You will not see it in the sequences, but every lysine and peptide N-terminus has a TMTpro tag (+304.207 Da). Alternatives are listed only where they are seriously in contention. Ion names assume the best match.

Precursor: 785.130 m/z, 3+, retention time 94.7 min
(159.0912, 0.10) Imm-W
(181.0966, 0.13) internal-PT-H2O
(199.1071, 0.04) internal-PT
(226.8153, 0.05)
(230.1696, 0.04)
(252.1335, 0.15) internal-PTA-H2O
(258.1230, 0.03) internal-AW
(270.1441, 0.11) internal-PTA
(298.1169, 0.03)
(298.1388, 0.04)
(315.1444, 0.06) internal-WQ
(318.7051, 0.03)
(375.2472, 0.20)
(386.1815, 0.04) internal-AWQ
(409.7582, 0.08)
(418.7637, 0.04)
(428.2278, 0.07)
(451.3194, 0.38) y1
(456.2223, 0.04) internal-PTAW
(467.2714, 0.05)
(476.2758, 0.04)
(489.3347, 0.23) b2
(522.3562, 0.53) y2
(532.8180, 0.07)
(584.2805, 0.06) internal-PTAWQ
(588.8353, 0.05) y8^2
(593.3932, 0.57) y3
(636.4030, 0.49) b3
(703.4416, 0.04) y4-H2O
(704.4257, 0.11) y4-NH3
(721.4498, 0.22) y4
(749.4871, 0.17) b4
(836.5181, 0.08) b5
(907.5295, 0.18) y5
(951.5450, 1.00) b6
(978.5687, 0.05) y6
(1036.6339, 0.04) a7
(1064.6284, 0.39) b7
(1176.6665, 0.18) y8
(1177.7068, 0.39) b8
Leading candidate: ALFLSDILPTAWQAAK
How sure: confident
Modified residues: only the fixed ones; Chemical formula: C99[13C]14H179N21[15N]4O28; Monoisotopic mass: 2352.3702 Da; Explained intensity: 89%; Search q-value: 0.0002; Precursor neutral mass: 2352.368 Da

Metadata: The peptides result from digestion with trypsin. MS instrument: Orbitrap Fusion Lumos.